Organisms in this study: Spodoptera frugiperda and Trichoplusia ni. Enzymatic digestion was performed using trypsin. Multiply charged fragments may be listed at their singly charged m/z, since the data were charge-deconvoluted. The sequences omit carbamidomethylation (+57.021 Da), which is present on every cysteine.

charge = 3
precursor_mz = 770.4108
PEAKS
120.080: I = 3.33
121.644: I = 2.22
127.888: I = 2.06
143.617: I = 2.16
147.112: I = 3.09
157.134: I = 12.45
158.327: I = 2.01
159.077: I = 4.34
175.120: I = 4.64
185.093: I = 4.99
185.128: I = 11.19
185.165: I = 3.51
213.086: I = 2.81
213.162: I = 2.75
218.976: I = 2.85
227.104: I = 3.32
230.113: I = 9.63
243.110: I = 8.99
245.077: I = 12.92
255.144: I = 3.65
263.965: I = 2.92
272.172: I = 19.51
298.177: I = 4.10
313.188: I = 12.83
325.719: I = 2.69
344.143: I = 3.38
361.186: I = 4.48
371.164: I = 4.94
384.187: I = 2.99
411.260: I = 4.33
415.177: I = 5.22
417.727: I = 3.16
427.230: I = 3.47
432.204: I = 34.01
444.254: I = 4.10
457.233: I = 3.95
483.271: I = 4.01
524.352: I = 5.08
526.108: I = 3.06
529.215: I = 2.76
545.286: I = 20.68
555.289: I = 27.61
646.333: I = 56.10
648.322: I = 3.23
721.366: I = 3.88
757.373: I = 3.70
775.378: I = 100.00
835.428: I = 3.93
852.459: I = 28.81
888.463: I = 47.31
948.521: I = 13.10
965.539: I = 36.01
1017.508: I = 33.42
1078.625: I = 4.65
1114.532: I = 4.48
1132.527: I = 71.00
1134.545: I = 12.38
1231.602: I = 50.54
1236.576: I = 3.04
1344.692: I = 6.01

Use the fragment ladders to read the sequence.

Charge 3+ and m/z 770.4108 put the neutral mass of the precursor at 2308.211 Da.

Series: y; read from: C-terminus; start: water plus a proton (19.018):
y1 175.120: +156.102 = R
y2 272.172: +97.052 = P
y3 432.204: +160.032 = C(+57.02)
y4 545.286: +113.082 = L/I
y5 646.333: +101.047 = T
y6 775.378: +129.045 = E
y7 888.463: +113.085 = L/I
y8 1017.508: +129.045 = E
y9 1132.527: +115.019 = D
y10 1231.602: +99.075 = V
y11 1344.692: +113.090 = L/I
Subtract the last y ion from the whole peptide (MH+): 964.53 = residues left unassigned

Here is the b series, read from the N-terminus and starting from a proton (1.007):
b2 185.128: +184.121 = a gap, perhaps A + L/I
b3 313.188: +128.060 = Q
b4 427.230: +114.042 = N
b5 555.289: +128.059 = Q
b? 852.459: +297.170 = residues left unassigned
b? 965.539: +113.080 = L/I
b? 1078.625: +113.086 = L/I

So far the sequence reads (184.121 Da)QNQ(297.170 Da)LLVDELETLCPR, with masses in place of the unread parts. Any L could be I.

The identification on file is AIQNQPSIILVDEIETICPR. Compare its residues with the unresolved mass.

184.121: AI, 184.121 by calculation
297.170: PSI, 297.169 by calculation
The whole peptide comes to 2308.210 Da, against 2308.211 measured.

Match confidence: 99%
Annotation: {"y(1)": 175.120, "y(2)": 272.172, "y(3)": 432.204, "y(4)": 545.286, "y(5)": 646.333, "y(6)": 775.378, "y(7)": 888.463, "y(8)": 1017.508, "y(9)": 1132.527, "y(10)": 1231.602, "y(11)": 1344.692, "b(2)": 185.128, "b(3)": 313.188, "b(4)": 427.230, "b(5)": 555.289, "b(8)": 852.459, "b(9)": 965.539, "b(10)": 1078.625, "y(2)-NH3": 255.144, "y(3)-NH3": 415.177, "y(6)-H2O": 757.373, "y(9)-H2O": 1114.532, "b(7)-H2O": 721.366, "b(8)-NH3": 835.428, "b(9)-NH3": 948.521, "a(2)": 157.134, "internal-PS": 185.093, "internal-LV-CO": 185.165, "internal-LV": 213.162, "internal-QN": 243.110, "internal-DE": 245.077, "internal-PSI": 298.177, "internal-VDE": 344.143, "internal-PSII": 411.260, "internal-LVDE": 457.233}